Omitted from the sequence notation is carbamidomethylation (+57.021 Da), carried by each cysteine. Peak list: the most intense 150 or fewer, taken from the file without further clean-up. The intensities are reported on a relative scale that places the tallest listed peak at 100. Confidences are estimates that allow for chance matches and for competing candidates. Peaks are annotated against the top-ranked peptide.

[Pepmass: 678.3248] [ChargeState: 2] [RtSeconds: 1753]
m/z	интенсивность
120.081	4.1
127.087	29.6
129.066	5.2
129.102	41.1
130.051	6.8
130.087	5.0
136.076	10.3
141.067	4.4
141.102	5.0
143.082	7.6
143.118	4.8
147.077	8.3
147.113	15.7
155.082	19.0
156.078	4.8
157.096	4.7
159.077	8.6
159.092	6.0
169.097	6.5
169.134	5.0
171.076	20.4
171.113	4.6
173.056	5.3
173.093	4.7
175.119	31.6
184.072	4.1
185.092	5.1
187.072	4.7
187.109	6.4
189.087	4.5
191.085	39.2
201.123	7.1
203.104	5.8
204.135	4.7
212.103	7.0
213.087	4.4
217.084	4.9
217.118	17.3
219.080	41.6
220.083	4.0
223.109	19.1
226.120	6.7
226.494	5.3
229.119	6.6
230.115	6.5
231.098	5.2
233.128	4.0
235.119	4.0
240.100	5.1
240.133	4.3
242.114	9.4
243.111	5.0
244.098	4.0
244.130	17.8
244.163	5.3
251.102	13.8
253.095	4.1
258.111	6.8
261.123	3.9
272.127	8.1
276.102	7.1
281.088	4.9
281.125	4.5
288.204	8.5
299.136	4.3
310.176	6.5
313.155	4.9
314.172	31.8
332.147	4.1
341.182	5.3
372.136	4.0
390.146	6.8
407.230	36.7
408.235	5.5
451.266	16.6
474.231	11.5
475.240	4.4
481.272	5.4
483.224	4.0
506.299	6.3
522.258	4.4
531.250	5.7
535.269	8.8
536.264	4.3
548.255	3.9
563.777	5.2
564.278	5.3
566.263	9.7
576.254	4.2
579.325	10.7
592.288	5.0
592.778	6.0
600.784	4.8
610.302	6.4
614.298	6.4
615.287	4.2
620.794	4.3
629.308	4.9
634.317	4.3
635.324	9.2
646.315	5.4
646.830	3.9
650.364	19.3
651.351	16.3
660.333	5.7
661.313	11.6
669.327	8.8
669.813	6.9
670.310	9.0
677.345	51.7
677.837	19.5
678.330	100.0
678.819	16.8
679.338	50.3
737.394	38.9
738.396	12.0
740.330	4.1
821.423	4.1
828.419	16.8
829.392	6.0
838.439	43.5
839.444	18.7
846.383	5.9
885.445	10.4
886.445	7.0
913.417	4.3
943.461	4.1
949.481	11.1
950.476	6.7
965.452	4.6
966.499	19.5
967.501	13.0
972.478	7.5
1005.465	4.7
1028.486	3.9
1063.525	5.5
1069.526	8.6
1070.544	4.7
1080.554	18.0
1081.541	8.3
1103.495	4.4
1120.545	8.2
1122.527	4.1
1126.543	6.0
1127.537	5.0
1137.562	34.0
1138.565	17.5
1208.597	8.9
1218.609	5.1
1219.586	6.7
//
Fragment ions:
immonium Y: 136.076
b2-CH4SO: 155.082
y1: 175.119
a2: 191.085
b3-CH4SO: 212.103
b2: 219.080
b2 M+1: 220.083
internal-AGN: 243.111
b3: 276.102
y2: 288.204
b4-H2O: 372.136
b4: 390.146
y3: 451.266
y8-NH3++: 475.240
y4: 579.325
y5: 650.364
parent-H2O++: 669.327
parent-NH3++: 669.813
parent-NH3++ M+1: 670.310
y6: 737.394
y6 M+1: 738.396
y7-NH3: 821.423
y7: 838.439
y7 M+1: 839.444
y8-NH3: 949.481
y8-NH3 M+1: 950.476
y8: 966.499
y8 M+1: 967.501
y9-NH3: 1063.525
y9: 1080.554
y10-NH3: 1120.545
y10: 1137.562
y10 M+1: 1138.565
y11: 1208.597
Shortlist:
1. M(+15.99)AGNQTSAQYLR, 0.99
Mods: oxidation on M1
Elemental formula: C55H90N18O20S
Calculated monoisotopic mass: 1354.6299 Da
Bonds covered: 11 of 11
Neutral mass: 1354.635 Da

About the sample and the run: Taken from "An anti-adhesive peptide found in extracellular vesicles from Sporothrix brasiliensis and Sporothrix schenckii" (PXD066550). The biological source of the sample is Sporothrix sp. The digestion used trypsin. Precursors were fragmented using HCD; instrument: Orbitrap Exploris 480.